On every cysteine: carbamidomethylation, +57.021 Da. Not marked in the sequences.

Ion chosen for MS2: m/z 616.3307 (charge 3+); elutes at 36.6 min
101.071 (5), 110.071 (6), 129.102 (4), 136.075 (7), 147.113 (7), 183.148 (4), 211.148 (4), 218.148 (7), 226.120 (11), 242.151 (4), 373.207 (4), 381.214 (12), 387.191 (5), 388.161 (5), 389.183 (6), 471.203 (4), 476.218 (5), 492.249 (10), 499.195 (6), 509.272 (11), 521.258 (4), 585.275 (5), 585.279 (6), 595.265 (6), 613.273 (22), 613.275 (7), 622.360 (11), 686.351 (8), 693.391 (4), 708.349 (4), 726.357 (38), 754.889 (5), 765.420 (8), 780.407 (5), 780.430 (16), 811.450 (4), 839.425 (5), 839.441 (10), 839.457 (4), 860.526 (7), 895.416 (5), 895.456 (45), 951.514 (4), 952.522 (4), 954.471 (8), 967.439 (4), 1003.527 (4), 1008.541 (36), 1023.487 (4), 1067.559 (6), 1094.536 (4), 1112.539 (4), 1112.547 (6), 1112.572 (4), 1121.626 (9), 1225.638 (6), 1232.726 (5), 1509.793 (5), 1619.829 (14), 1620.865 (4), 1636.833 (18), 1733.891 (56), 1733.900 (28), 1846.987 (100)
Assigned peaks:
y1 +K	147.11
y2 +A	218.15
y3 +Y	381.21
y4 +Q	509.27
y5 +I	622.36
y6 +A	693.39
y7 +S	780.43
y8 +D	895.46
y9 +L	1008.54
y10 +L	1121.63
y13++ +YSH	754.89
y14 +Q	1636.83
y15 +P	1733.89
b2 +LP	211.15
b6	726.36
b7 +L	839.44
b8 +L	952.52
b9 +D	1067.56
b11 +SA	1225.64
y1-H2O	129.10
y4-NH3	492.25
y14-NH3	1619.83
b6-H2O	708.35
a2	183.15
a7	811.45
int. PQ	226.12
int. IQ	242.15
int. LDSA	387.19
int. YSH	388.16
int. PQY	389.18
int. PQYS	476.22
int. PQYSH	613.28
Q immonium	101.07
H immonium	110.07
Y immonium	136.08
Candidate peptides:
#1 LPQYSHLLDSAIQYAK	firm, 99%
Formula: C85H131N21O25
Cleavages seen: 13 of 15
Protein: Transaldolase (TALDO1, A0A6A5DZR9)
Protein positions: 45-60
Organism: Schistosoma haematobium
Residues the ladder does not order: Y4-H6

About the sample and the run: The sample comes from Schistosoma haematobium. Sample details: strain: Egyptian strain. enzyme=trypsin. Recorded on TripleTOF 5600.